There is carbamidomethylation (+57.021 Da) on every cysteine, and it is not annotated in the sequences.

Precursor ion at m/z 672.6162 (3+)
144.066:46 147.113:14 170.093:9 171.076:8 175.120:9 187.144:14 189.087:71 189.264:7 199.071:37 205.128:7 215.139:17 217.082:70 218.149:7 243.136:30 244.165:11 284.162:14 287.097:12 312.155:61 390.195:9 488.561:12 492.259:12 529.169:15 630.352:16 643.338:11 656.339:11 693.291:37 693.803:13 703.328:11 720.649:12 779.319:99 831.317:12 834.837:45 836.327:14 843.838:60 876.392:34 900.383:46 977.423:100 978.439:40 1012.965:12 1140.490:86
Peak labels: {"147.113": "y1 +K", "492.259": "y4 +CGK", "876.392": "y7 +CSH", "977.423": "y8 +T", "1140.490": "y9 +Y", "693.291": "y11++ +NM", "779.319": "y13++ +GD", "843.838": "y14++ +E", "900.383": "y15++ +L", "217.082": "b2 +DT", "834.837": "y14-H2O++", "199.071": "b2-H2O", "312.155": "b3-H2O", "189.087": "a2", "187.144": "TL-CO internal", "215.139": "TL internal", "243.136": "LE internal", "287.097": "GDN internal"}
Putative peptide: DTLEGDNMYTCSHCGKK (firm)
Mods: only the fixed ones
Error: +4.2 ppm
Share of listed intensity explained: 73%
Neutral mass: 2014.827 Da
Order not fixed by the main ion series: D1-T2, G5-D6, N7-M8, C11-H13, C14-K16

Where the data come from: The sample under study is from Homo sapiens. Experimental condition: strain: U2OS; treatment: hydroxyurea; time: 24 h; extract: His10-SUMO-2 conjugate purification (denaturing). The digestion used trypsin. How were the ions fragmented? By HCD.